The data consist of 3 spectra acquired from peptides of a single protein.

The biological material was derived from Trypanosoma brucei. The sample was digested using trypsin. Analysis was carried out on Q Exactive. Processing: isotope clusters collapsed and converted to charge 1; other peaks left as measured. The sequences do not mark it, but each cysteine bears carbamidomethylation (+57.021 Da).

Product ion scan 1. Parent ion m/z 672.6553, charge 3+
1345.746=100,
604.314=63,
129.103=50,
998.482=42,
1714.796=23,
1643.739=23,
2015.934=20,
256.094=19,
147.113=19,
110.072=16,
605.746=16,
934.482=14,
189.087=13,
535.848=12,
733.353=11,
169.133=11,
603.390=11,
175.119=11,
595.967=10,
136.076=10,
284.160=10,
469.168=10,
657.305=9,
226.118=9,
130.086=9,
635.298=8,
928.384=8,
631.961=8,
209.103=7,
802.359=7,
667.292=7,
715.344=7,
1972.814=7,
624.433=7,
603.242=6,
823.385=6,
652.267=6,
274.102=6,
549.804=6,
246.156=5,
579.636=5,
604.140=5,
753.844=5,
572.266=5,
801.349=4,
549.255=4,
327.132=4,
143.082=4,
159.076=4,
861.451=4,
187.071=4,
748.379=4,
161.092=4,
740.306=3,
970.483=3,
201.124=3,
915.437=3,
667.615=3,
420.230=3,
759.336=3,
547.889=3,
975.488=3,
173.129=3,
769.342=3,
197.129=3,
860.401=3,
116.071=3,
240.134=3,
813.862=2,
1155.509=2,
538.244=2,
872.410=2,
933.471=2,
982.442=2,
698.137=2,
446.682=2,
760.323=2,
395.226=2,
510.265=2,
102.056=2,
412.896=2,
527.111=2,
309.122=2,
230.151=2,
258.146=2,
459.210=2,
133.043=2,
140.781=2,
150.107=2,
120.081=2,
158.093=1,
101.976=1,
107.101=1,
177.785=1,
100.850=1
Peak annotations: 147.113 is y1; 420.230 is y3; 604.314 is y5; 733.353 is y6; 861.451 is y7; 975.488 is y8; 753.844 is y12 2+; 1643.739 is y13; 1714.796 is y14; 572.266 is y14 3+; 189.087 is b2; 510.265 is b5; 928.384 is b8; 1155.509 is b10; 129.103 is y1-H2O; 130.086 is y1-NH3; 715.344 is y6-H2O; 813.862 is y13-NH3 2+; 284.160 is b3-H2O; 161.092 is a2; 102.056 is imm E; 110.072 is imm H; 133.043 is imm C(cam)
Suggested sequence: STIAHECELNKEPSCLK [99%]

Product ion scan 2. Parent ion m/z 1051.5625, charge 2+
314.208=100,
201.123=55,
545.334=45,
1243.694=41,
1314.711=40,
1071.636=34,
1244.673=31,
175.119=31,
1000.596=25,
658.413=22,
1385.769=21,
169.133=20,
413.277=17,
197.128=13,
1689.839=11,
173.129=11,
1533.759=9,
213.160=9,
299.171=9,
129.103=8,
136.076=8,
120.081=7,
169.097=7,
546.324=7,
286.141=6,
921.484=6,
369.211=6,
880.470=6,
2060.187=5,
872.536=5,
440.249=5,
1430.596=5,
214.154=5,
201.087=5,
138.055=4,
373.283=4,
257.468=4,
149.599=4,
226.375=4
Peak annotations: 373.283 is y3; 545.334 is y5; 658.413 is y6; 872.536 is y8; 1000.596 is y10; 1071.636 is y11; 1243.694 is y13; 1314.711 is y14; 1385.769 is y15; 1689.839 is y18; 201.123 is b2; 314.208 is b3; 413.277 is b4; 129.103 is y1-H2O; 173.129 is a2; 213.160 is internal IV; 286.141 is internal IGD
Suggested sequence: SLIVSGCAAGDAGATLIGDLLK [99%]

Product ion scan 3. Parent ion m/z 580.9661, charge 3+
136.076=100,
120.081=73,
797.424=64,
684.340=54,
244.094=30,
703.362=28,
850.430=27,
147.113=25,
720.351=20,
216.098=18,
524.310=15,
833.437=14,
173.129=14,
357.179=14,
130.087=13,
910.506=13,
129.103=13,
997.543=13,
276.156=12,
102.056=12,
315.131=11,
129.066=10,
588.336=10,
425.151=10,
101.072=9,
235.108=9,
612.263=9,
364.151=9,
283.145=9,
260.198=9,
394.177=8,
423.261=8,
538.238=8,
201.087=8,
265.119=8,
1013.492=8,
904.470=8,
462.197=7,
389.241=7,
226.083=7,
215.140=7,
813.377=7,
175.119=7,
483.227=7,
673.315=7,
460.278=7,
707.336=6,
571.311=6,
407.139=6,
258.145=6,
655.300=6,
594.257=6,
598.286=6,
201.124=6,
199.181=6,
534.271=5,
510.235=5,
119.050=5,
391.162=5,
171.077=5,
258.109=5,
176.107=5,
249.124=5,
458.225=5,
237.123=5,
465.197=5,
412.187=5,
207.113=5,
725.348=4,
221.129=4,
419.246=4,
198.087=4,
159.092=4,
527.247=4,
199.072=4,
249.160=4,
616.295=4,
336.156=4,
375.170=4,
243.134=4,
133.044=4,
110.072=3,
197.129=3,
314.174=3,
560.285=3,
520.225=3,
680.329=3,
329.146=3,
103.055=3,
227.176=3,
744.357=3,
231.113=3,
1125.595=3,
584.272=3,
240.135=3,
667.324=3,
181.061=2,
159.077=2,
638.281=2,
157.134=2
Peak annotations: 147.113 is y1; 260.198 is y2; 423.261 is y3; 524.310 is y4; 684.340 is y5; 797.424 is y6; 910.506 is y7; 997.543 is y8; 1125.595 is y10; 244.094 is b2; 357.179 is b3; 458.225 is b4; 616.295 is b6; 673.315 is b7; 744.357 is b8; 129.103 is y1-H2O; 130.087 is y1-NH3; 226.083 is b2-H2O; 527.247 is b5-H2O; 598.286 is b6-H2O; 655.300 is b7-H2O; 813.377 is b9-H2O; 216.098 is a2; 101.072 is internal AG-CO; 129.066 is internal AG; 159.077 is internal SA; 173.129 is internal SL-CO; 197.129 is internal IT-H2O; 199.181 is internal LL-CO; 201.124 is internal SL; 215.140 is internal IT; 227.176 is internal LL; 237.123 is internal TY-CO; 243.134 is internal EI; 265.119 is internal TY; 375.170 is internal LCT; 407.139 is internal CTY-H2O; 425.151 is internal CTY; 538.238 is internal LCTY; 102.056 is imm E; 133.044 is imm C(cam); 136.076 is imm Y
Suggested sequence: NEITSAGASLLCTYIK [99%]

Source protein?
Paraflagellar rod component (Tb10.6k15.0810, Q38A18).

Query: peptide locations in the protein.
NEITSAGASLLCTYIK (56-71), SLIVSGCAAGDAGATLIGDLLK (174-195), STIAHECELNKEPSCLK (275-291).

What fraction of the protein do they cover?
55 of 1082 residues, which is 5%.